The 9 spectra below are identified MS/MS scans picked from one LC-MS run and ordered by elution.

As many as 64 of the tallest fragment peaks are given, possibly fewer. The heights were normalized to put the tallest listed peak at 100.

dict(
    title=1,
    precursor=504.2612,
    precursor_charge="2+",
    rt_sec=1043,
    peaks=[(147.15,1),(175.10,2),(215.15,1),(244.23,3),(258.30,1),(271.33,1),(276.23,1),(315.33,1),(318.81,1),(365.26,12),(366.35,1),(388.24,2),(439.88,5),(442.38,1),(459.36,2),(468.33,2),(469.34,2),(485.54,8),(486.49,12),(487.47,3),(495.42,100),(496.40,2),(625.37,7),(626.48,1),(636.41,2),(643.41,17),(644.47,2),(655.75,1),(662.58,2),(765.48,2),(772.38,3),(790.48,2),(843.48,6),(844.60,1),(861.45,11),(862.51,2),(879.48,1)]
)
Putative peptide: EIERDFAK
How sure: 95%
PTMs: none
Elemental formula: C44H70N12O15
Theoretical neutral mass: 1006.5084 Da
Precursor mass error: -0.5 ppm
Bonds covered: 6 of 7
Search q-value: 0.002
Peak labels:
147.15 → y(1)
365.26 → y(3)
636.41 → y(5)
765.48 → y(6)
439.88 → y(7)^2
643.41 → b(5)
790.48 → b(6)
861.45 → b(7)
625.37 → b(5)-H2O
772.38 → b(6)-H2O
843.48 → b(7)-H2O
495.42 → parent-H2O^2
366.35 → y(3)+i
626.48 → b(5)-H2O+i
644.47 → b(5)+i
844.60 → b(7)-H2O+i
862.51 → b(7)+i

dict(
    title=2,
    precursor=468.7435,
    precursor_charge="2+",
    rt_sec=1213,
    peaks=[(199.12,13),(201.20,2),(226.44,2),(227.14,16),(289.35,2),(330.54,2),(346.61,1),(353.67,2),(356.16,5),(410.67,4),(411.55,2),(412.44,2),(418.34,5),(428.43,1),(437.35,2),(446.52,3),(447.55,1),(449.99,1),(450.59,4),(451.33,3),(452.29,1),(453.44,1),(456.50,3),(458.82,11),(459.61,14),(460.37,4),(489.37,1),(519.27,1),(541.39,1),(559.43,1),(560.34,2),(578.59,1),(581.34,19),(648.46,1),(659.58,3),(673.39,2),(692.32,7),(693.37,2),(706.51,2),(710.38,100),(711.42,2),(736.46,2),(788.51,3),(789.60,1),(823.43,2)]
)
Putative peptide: IIEYENR
How sure: 99%
PTMs: none
Elemental formula: C41H65N11O14
Theoretical neutral mass: 935.4712 Da
Precursor mass error: +1.3 ppm
Bonds covered: 5 of 6
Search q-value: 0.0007
Peak labels:
289.35 → y(2)
418.34 → y(3)
581.34 → y(4)
710.38 → y(5)
823.43 → y(6)
227.14 → b(2)
356.16 → b(3)
692.32 → y(5)-H2O
199.12 → a(2)
459.61 → parent-H2O^2
711.42 → y(5)+i

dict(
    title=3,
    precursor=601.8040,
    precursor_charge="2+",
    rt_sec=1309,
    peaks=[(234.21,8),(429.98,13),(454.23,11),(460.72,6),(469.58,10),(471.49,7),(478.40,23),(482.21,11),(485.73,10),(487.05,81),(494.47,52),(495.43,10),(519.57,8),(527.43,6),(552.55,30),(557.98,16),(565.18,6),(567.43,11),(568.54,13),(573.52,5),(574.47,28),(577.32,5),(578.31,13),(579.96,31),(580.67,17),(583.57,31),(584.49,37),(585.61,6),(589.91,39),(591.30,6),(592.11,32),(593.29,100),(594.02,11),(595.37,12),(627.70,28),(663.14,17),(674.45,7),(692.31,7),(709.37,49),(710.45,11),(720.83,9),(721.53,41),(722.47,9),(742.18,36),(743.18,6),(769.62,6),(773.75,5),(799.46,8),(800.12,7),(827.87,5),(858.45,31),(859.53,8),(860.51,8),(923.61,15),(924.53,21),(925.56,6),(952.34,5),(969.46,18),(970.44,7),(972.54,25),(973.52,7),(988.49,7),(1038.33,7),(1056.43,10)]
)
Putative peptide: VMNHLNPYSK
How sure: 99%
PTMs: none
Elemental formula: C53H83N15O15S
Theoretical neutral mass: 1201.5914 Da
Precursor mass error: +1.7 ppm
Bonds covered: 8 of 9
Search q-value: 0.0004
Peak labels:
234.21 → y(2)
494.47 → y(4)
721.53 → y(6)
858.45 → y(7)
429.98 → y(7)^2
972.54 → y(8)
487.05 → y(8)^2
552.55 → y(9)^2
482.21 → b(4)
595.37 → b(5)
709.37 → b(6)
969.46 → b(8)
1056.43 → b(9)
591.30 → y(5)-NH3
577.32 → b(5)-H2O
578.31 → b(5)-NH3
692.31 → b(6)-NH3
454.23 → a(4)
593.29 → parent-H2O^2
495.43 → y(4)+i
710.45 → b(6)+i
722.47 → y(6)+i
859.53 → y(7)+i
970.44 → b(8)+i
973.52 → y(8)+i

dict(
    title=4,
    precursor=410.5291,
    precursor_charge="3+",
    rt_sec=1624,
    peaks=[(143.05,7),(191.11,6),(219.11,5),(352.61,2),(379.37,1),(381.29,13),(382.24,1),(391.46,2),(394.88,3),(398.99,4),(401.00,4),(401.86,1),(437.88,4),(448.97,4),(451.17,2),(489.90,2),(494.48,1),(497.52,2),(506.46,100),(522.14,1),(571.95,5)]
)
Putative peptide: SMDDEYIKTK
How sure: 90%
PTMs: none
Elemental formula: C52H84N12O20S
Theoretical neutral mass: 1228.5646 Da
Precursor mass error: +0.7 ppm
Bonds covered: 2 of 9
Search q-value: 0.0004
Peak labels:
506.46 → y(8)^2
571.95 → y(9)^2
219.11 → b(2)
191.11 → a(2)

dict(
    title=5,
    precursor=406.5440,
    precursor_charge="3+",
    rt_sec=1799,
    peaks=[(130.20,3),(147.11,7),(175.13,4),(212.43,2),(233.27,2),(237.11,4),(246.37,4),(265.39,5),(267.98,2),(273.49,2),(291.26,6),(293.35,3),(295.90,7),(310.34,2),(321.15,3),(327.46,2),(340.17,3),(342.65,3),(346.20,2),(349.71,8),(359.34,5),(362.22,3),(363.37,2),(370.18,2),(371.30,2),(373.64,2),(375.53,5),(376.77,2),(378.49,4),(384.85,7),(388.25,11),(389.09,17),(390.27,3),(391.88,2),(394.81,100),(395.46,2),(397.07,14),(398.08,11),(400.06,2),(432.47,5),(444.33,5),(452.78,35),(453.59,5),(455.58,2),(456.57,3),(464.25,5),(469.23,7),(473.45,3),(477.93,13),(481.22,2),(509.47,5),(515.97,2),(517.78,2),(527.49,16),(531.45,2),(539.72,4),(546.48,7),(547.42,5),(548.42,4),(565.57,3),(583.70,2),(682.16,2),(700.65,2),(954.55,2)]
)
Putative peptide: EAIKDDNWVK
How sure: 85%
Could also be: anything else - 15%
PTMs: none
Elemental formula: C54H84N14O18
Theoretical neutral mass: 1216.6088 Da
Precursor mass error: +1.1 ppm
Bonds covered: 7 of 9
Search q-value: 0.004
Species: Magallana gigas
Peak labels:
147.11 → y(1)
246.37 → y(2)
432.47 → y(3)
546.48 → y(4)
389.09 → y(6)^2
452.78 → y(7)^2
509.47 → y(8)^2
130.20 → y(1)-NH3
477.93 → b(8)-H2O^2
527.49 → b(9)-H2O^2

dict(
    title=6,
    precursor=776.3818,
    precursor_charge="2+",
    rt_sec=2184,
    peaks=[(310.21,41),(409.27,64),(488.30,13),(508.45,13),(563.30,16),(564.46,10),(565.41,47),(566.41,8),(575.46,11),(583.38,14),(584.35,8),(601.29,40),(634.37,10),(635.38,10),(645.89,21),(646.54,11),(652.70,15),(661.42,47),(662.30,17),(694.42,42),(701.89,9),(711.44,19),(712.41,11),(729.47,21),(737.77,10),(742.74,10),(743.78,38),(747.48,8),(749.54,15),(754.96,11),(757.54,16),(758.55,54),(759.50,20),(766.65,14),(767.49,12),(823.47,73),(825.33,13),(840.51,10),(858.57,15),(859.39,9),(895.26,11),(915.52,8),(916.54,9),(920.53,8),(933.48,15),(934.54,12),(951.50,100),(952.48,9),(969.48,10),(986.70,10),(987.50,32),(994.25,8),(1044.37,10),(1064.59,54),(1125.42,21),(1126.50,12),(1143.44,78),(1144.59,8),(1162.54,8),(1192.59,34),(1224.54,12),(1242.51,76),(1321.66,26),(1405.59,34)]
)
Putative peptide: TEEQLQEEGVVYK
How sure: 99%
PTMs: none
Elemental formula: C67H106N16O26
Theoretical neutral mass: 1550.7464 Da
Precursor mass error: +1.7 ppm
Bonds covered: 11 of 12
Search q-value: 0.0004
Peak labels:
310.21 → y(2)
409.27 → y(3)
508.45 → y(4)
565.41 → y(5)
694.42 → y(6)
823.47 → y(7)
951.50 → y(8)
1064.59 → y(9)
1192.59 → y(10)
1321.66 → y(11)
661.42 → y(11)^2
488.30 → b(4)
601.29 → b(5)
729.47 → b(6)
987.50 → b(8)
1044.37 → b(9)
1143.44 → b(10)
1242.51 → b(11)
1405.59 → b(12)
933.48 → y(8)-H2O
583.38 → b(5)-H2O
711.44 → b(6)-H2O
969.48 → b(8)-H2O
1224.54 → b(11)-H2O
566.41 → y(5)+i
712.41 → b(6)-H2O+i
952.48 → y(8)+i
1144.59 → b(10)+i

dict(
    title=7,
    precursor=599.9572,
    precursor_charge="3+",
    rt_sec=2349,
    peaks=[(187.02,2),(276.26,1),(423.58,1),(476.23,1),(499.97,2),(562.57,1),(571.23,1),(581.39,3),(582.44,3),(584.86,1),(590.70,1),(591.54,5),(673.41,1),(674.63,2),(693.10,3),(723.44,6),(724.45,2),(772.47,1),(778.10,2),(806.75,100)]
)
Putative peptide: SVGGLESEEDYPYKPK
How sure: 90%
PTMs: none
Elemental formula: C80H120N18O29
Theoretical neutral mass: 1796.8469 Da
Precursor mass error: +1.6 ppm
Bonds covered: 2 of 15
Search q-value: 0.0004
Peak labels:
693.10 → y(11)^2
806.75 → y(14)^2

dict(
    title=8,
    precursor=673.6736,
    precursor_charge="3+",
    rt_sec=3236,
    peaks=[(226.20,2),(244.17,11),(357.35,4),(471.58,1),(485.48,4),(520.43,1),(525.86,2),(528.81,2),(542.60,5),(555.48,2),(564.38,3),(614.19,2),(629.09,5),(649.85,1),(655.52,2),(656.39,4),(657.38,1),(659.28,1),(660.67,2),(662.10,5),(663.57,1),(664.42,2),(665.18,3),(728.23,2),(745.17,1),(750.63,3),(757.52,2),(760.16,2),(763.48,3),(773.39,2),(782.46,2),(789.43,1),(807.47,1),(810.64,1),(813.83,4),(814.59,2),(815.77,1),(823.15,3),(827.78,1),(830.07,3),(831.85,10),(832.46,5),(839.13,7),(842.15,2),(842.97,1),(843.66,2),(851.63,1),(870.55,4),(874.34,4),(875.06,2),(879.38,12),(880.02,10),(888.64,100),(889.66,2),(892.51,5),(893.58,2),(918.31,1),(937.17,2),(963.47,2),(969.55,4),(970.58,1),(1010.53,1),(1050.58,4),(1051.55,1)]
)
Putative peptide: LQRDDELVSAEDQYLPK
How sure: 99%
PTMs: none
Elemental formula: C87H139N23O32
Theoretical neutral mass: 2017.9956 Da
Precursor mass error: +1.6 ppm
Bonds covered: 8 of 16
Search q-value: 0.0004
Peak labels:
244.17 → y(2)
357.35 → y(3)
763.48 → y(6)
892.51 → y(7)
1050.58 → y(9)
525.86 → y(9)^2
870.55 → b(7)
969.55 → b(8)
564.38 → b(10)^2
629.09 → b(11)^2
750.63 → b(13)^2
831.85 → b(14)^2
888.64 → b(15)^2
937.17 → b(16)^2
555.48 → b(10)-H2O^2
879.38 → b(15)-H2O^2
893.58 → y(7)+i
970.58 → b(8)+i
1051.55 → y(9)+i

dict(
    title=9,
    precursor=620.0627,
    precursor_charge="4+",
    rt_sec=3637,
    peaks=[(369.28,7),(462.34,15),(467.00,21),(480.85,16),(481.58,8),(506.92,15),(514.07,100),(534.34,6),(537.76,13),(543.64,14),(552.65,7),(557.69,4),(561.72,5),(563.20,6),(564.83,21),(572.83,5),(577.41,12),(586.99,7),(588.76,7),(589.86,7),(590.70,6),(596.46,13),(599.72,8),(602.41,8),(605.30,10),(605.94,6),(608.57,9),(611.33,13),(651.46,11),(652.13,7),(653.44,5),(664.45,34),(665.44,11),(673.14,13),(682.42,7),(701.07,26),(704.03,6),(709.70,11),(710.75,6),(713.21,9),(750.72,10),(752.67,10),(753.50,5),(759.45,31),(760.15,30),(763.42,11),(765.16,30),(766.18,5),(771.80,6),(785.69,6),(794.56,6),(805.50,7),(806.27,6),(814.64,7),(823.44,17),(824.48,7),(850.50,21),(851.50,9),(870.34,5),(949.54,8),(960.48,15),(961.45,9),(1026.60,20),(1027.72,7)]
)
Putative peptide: SFRLDGFHPDEVKVSVSDGMVR
How sure: 99%
PTMs: none
Elemental formula: C108H169N31O34S
Theoretical neutral mass: 2476.2169 Da
Precursor mass error: +1.9 ppm
Bonds covered: 11 of 21
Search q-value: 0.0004
Peak labels:
462.34 → y(4)
577.41 → y(5)
664.45 → y(6)
763.42 → y(7)
850.50 → y(8)
949.54 → y(9)
653.44 → y(12)^2
759.45 → y(14)^2
506.92 → y(14)^3
823.44 → b(7)
960.48 → b(8)
480.85 → b(8)^2
586.99 → b(10)^2
651.46 → b(11)^2
701.07 → b(12)^2
765.16 → b(13)^2
814.64 → b(14)^2
543.64 → b(14)^3
602.41 → b(5)-NH3
665.44 → y(6)+i
824.48 → b(7)+i
851.50 → y(8)+i
961.45 → b(8)+i

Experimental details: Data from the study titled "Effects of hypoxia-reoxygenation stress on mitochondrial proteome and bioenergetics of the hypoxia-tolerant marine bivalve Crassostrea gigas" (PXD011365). Species: Magallana gigas. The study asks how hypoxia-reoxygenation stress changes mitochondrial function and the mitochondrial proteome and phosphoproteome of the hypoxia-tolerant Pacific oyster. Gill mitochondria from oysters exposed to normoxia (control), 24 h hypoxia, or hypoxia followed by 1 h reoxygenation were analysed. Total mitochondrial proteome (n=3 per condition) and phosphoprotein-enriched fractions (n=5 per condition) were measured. The sample: material: gill mitochondria. Peptides were generated by digestion with trypsin. Ions fragmented via CID. Fragment tolerance: 0.5 m/z.